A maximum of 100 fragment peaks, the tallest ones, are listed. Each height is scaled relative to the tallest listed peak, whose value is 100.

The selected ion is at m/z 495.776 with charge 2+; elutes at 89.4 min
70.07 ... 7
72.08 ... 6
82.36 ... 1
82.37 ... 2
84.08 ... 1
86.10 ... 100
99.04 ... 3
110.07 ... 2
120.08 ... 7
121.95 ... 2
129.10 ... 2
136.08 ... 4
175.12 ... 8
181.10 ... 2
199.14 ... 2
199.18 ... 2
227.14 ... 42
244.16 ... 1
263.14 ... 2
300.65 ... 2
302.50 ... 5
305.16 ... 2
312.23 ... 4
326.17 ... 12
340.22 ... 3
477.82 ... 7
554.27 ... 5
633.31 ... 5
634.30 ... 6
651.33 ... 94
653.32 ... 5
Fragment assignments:
imm(P): 70.07
imm(L/I): 86.10
imm(F): 120.08
y1: 175.12
a2: 199.14
b2: 227.14
y2-NH3: 305.16
a3: 312.23
y5++: 326.17
b3: 340.22
y4: 554.27
y5-H2O: 633.31
y5-NH3: 634.30
y5: 651.33
Putative IDs:
#1 (+42.01)-ALIPTMFR 99%
Mods: acetylation on the N-terminus; Formula: C46H75N11O11S; Calculated monoisotopic mass: 989.5368 Da; Cleavages seen: 4 of 7; Source protein: SHSP domain-containing protein (100114572, A0A7M7QS06); Precursor neutral mass: 989.537 Da; Residues whose order the peaks leave open: A1-L2, T5-F7

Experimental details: Source organism: Nasonia vitripennis. Protein cleavage by trypsin. Instrument for these spectra: Q Exactive HF.